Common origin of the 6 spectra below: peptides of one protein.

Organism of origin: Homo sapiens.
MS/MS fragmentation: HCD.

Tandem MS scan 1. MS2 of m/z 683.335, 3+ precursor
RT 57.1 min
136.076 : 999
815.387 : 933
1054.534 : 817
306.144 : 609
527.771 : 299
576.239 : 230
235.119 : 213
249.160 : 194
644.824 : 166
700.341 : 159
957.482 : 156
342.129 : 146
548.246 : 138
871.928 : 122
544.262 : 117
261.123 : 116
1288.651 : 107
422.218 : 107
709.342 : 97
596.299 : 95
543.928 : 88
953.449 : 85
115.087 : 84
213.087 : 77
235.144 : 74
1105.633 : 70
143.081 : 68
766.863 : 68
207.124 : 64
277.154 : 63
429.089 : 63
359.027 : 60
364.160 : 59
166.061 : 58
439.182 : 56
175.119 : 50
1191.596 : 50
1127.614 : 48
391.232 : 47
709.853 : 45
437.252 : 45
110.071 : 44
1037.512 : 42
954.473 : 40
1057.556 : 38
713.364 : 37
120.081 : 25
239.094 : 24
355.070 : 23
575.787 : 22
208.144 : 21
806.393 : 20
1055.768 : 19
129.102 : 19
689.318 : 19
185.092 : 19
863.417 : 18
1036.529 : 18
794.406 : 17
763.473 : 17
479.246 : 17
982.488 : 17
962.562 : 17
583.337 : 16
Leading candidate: AAYLPDEPHPPFFEVYR - almost certain, 99%
Peak annotations: H immonium = 110.071, a2 = 115.087, F immonium = 120.081, Y immonium = 136.076, b2 = 143.081, y1 = 175.119, internal PD-CO = 185.092, internal PH-CO = 207.124, internal PD = 213.087, internal PH = 235.119, internal YL-CO = 249.160, internal YL = 277.154, b3 = 306.144, internal PDE = 342.129, internal EPH = 364.160, y3 = 437.252, internal PDEP = 439.182, y7 2+ = 479.246, y8 2+ = 527.771, internal PDEPH = 576.239, y9 2+ = 596.299, y10 2+ = 644.824, y11-H2O 2+ = 700.341, y11 2+ = 709.342, y5 = 713.364, y12 2+ = 766.863, y13 2+ = 815.387, y14-NH3 2+ = 863.417, y14 2+ = 871.928, y15 2+ = 953.449, y7 = 957.482, y8-H2O = 1036.529, y8-NH3 = 1037.512, y8 = 1054.534, y9 = 1191.596, y10 = 1288.651

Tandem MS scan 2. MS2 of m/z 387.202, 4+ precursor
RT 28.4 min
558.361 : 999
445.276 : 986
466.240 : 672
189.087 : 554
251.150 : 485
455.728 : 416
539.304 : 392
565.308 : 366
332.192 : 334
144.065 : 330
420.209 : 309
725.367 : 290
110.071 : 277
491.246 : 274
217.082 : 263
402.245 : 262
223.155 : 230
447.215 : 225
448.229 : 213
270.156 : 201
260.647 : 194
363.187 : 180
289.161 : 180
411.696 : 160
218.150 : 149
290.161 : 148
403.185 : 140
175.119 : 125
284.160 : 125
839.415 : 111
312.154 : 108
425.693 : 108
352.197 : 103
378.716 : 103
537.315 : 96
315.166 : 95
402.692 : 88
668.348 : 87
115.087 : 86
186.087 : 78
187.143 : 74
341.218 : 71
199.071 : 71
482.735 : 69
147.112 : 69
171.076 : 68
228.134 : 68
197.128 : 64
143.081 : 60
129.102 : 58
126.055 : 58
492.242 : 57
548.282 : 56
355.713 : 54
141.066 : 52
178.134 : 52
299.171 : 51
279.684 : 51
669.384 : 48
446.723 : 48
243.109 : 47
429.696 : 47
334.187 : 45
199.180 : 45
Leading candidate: HITNVAANGEHLNR - almost certain, 99%
Peak annotations: H immonium = 110.071, internal AA-CO = 115.087, internal AA = 143.081, y1 = 175.119, internal AN = 186.087, a2 = 223.155, internal LN = 228.134, internal ANG = 243.109, b2 = 251.150, y4 2+ = 270.156, y2 = 289.161, internal TNV = 315.166, b3-H2O = 334.187, b3 = 352.197, y6 2+ = 363.187, y3 = 402.245, y7-NH3 2+ = 411.696, y7 2+ = 420.209, y8-H2O 2+ = 446.723, y8-NH3 2+ = 447.215, b4-H2O = 448.229, y8 2+ = 455.728, b4 = 466.240, y9-NH3 2+ = 482.735, y9 2+ = 491.246, a5 = 537.315, y4 = 539.304, b5-NH3 = 548.282, b5 = 565.308, y5 = 668.348, y6 = 725.367, y7 = 839.415

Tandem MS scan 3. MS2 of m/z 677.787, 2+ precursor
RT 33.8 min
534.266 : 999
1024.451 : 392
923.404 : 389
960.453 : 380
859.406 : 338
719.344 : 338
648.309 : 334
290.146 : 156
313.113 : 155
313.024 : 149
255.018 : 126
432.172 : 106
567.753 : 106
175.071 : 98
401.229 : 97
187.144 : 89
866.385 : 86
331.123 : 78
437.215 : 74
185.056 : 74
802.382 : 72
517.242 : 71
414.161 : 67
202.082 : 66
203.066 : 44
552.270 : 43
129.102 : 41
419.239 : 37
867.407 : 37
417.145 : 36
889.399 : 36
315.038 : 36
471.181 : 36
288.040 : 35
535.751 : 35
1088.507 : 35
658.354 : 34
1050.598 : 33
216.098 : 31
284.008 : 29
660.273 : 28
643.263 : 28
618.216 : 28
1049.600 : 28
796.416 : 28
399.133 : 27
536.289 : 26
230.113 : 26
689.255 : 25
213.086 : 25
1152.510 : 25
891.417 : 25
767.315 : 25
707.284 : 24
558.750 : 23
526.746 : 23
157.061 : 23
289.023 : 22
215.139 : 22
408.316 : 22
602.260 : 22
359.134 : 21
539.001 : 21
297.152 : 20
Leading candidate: DSQTGM[Oxidation]ANPFRD - almost certain, 99%
Peak annotations: a2 = 175.071, b2-H2O = 185.056, b2 = 203.066, internal SQ = 216.098, internal QT = 230.113, y2 = 290.146, b3-H2O = 313.113, b3 = 331.123, internal PFR = 401.229, b4-H2O = 414.161, b4 = 432.172, y3 = 437.215, b5-H2O = 471.181, y4-NH3 = 517.242, y4 = 534.266, y10-H2O 2+ = 567.753, b11-H2O 2+ = 602.260, b6-H2O = 618.216, y5 = 648.309, b7-H2O = 689.255, y6 = 719.344, y7-CH4SO = 802.382, y8-CH4SO = 859.406, y7 = 866.385, y8 = 923.404, y9-CH4SO = 960.453, y9 = 1024.451, y10-CH4SO = 1088.507, y10 = 1152.510

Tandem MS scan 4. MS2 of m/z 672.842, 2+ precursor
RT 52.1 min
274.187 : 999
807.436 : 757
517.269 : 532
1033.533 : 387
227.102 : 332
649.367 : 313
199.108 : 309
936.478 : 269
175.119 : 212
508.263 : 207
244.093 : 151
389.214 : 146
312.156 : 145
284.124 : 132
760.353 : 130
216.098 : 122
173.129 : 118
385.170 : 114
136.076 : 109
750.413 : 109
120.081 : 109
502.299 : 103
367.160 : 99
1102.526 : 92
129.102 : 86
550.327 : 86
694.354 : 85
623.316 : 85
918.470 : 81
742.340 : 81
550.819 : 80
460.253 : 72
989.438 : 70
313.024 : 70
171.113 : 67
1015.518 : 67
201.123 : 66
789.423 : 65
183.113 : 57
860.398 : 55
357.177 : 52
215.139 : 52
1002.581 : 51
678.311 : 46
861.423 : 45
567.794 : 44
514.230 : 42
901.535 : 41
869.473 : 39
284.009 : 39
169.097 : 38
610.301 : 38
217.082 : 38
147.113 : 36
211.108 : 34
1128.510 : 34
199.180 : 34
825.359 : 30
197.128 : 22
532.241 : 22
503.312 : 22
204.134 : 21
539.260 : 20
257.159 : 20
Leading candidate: [Gln->pyro-Glu]-QVTPEGTFIDVR - almost certain, 99%
Peak annotations: F immonium = 120.081, internal TP-CO = 171.113, internal VT-CO = 173.129, y1 = 175.119, a2 = 183.113, internal TP = 199.108, internal VT = 201.123, b2 = 211.108, internal PE = 227.102, y2-NH3 = 257.159, y2 = 274.187, internal PEG = 284.124, b3 = 312.156, internal TPEG = 385.170, y3 = 389.214, y4 = 502.299, y9-H2O 2+ = 508.263, y9 2+ = 517.269, internal PEGTF = 532.241, y10 2+ = 567.794, y5 = 649.367, b7-H2O = 678.311, y6 = 750.413, y7-H2O = 789.423, y7 = 807.436, y8-H2O = 918.470, y8 = 936.478, y9-H2O = 1015.518, y9 = 1033.533

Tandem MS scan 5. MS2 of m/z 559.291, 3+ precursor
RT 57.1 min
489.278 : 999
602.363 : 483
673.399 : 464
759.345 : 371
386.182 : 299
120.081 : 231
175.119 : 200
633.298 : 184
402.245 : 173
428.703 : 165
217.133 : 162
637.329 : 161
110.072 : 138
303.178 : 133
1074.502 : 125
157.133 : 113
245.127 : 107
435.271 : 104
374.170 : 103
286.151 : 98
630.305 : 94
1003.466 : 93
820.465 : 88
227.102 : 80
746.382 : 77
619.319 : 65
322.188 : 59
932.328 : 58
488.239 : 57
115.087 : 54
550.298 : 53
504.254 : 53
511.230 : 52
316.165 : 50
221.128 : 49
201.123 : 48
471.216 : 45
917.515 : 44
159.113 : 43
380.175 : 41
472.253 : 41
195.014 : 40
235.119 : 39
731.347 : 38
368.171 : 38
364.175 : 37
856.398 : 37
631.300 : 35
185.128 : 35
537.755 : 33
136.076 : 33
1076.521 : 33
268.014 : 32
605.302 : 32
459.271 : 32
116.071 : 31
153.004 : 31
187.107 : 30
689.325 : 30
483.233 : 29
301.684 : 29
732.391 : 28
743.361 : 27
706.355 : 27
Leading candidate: TFHPFEPFAISVQR - almost certain, 99%
Peak annotations: H immonium = 110.072, F immonium = 120.081, internal AI-CO = 157.133, internal SV-CO = 159.113, y1 = 175.119, internal AI = 185.128, internal SV = 187.107, internal IS = 201.123, internal PF-CO = 217.133, a2 = 221.128, internal EP = 227.102, internal HP = 235.119, internal PF = 245.127, y2-NH3 = 286.151, y5 2+ = 301.684, y2 = 303.178, internal PFA = 316.165, b3-H2O = 368.171, internal PFE = 374.170, b6 2+ = 380.175, b3 = 386.182, y3 = 402.245, b7 2+ = 428.703, y4-NH3 = 472.253, b4 = 483.233, y4 = 489.278, internal HPFE = 511.230, b9 2+ = 537.755, y5 = 602.363, b5 = 630.305, y11-NH3 2+ = 637.329, y6 = 673.399, internal PFEPFA = 689.325, a6 = 731.347, b6 = 759.345, y7 = 820.465, b7 = 856.398, y8 = 917.515, b8 = 1003.466, b9 = 1074.502

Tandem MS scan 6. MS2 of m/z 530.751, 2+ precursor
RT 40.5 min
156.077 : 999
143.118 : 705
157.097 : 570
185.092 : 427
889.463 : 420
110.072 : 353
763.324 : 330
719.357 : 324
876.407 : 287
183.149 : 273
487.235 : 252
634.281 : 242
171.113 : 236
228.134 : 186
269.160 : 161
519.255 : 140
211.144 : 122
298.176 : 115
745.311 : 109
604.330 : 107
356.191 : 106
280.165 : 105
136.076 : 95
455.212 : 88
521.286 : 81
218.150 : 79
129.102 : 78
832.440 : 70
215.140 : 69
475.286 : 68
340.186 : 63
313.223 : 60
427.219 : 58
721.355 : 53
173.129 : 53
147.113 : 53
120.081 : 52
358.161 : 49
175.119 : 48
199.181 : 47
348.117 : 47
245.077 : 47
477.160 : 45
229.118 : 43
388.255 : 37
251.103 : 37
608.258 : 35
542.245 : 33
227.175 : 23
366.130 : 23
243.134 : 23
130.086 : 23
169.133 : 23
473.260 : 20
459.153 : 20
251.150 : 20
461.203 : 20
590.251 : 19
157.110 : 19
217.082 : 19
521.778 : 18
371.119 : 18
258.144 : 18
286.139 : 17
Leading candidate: SPLEDYSLH - almost certain, 99%
Peak annotations: H immonium = 110.072, Y immonium = 136.076, y1 = 156.077, a2 = 157.097, internal PL-CO = 183.149, b2 = 185.092, internal PL = 211.144, internal LE-CO = 215.140, internal ED-CO = 217.082, internal LE = 243.134, internal ED = 245.077, internal YS = 251.103, y2-H2O = 251.150, y2 = 269.160, b3-H2O = 280.165, b3 = 298.176, internal PLE = 340.186, internal DYS-H2O = 348.117, y3 = 356.191, internal LED = 358.161, internal DYS = 366.130, b4 = 427.219, internal PLED = 455.212, y8 2+ = 487.235, y4 = 519.255, b5 = 542.245, y5 = 634.281, y6-H2O = 745.311, y6 = 763.324, y7 = 876.407

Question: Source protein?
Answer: DET1 homolog (DET1, Q7L5Y6).

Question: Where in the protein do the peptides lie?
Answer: HITNVAANGEHLNR (129-142), AAYLPDEPHPPFFEVYR (159-175), SPLEDYSLH (186-194), QVTPEGTFIDVR (243-254), DSQTGMANPFRD (278-289), TFHPFEPFAISVQR (521-534).

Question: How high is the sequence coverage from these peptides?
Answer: 14% of the sequence (78 out of 550 residues).